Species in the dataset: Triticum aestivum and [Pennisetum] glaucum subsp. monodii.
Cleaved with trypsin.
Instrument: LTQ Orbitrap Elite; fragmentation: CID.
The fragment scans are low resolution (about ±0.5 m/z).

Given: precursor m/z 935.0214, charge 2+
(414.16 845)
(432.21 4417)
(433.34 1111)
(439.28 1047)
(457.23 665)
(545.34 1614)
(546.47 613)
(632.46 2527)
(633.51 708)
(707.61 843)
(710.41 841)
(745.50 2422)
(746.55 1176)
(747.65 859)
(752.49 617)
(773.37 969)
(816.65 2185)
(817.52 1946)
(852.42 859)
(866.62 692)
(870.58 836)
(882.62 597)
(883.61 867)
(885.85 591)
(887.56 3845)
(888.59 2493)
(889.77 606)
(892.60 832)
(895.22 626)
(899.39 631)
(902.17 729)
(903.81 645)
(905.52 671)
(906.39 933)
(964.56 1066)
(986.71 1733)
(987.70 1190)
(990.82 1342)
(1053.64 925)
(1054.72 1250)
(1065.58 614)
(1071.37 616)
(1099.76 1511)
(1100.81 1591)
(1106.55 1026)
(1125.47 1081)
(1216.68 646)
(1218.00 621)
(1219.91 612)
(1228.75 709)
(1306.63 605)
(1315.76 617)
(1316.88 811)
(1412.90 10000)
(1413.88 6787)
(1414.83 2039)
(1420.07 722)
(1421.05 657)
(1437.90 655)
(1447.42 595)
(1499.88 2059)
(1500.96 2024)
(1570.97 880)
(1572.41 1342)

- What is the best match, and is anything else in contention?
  {"LGGAASPSELVAALSLPTSK": "near certain, 99%"}

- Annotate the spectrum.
  y4 432.21, y5 545.34, y6 632.46, y7 745.50, y8 816.65, y9 887.56, y10 986.71, y11 1099.76, y12 1228.75, y13 1315.76, y14 1412.90, y15 1499.88, y16 1570.97, b6 457.23, b10 883.61, b12 1053.64, b16 1437.90, y9-NH3 870.58, b6-H2O 439.28, b9-H2O 752.49, b11-H2O 964.56, b15-H2O 1306.63, y4 13C 433.34, y5 13C 546.47, y6 13C 633.51, y7 13C 746.55, y9 13C 888.59, y10 13C 987.70, y14 13C 1413.88, y15 13C 1500.96

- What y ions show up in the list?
  y4, y5, y6, y7, y8, y9, y10, y11, y12, y13, y14, y15 and y16.

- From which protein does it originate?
  O-methyltransferase ZRP4 (CFC21_090160, A0A9R1LDM9, Triticum aestivum), residues 51 to 70 (shared; other genes: 3).

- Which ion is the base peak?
  m/z 1412.90 is labelled y14, which refers to the last 14 residues (PSELVAALSLPTSK), charge 1+.